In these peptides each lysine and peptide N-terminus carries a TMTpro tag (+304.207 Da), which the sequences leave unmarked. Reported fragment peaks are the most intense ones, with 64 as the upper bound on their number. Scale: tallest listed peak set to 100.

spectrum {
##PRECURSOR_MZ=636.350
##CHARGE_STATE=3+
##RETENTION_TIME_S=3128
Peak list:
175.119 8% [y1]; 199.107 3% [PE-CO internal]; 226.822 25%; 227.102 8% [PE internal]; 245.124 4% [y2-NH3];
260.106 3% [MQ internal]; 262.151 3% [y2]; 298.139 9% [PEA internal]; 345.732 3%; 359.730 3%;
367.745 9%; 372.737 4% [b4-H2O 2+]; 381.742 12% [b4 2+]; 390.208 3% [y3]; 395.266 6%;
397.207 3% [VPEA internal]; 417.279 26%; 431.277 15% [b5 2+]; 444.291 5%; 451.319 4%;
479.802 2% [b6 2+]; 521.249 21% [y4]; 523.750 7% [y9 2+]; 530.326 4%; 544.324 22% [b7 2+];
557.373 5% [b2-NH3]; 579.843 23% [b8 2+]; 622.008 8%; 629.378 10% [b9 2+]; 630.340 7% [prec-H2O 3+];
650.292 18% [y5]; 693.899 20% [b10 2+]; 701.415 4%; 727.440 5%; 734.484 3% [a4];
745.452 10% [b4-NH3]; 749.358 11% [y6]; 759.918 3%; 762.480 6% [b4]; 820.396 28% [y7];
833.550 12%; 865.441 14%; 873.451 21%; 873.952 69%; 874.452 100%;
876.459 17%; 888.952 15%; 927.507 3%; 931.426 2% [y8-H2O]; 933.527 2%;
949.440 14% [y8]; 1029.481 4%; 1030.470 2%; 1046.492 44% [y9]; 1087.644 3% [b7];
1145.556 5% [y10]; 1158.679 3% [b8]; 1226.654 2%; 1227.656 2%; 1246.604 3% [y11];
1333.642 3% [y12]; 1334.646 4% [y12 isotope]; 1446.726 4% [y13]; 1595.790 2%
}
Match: RISTVPEAVEMQSR
Estimated confidence: very high
Mods: only the fixed ones
Share of listed intensity explained: 49%
Neutral mass: 1906.028 Da

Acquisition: Proteins were proteolysed with trypsin. Spectrometer: Orbitrap Fusion Lumos.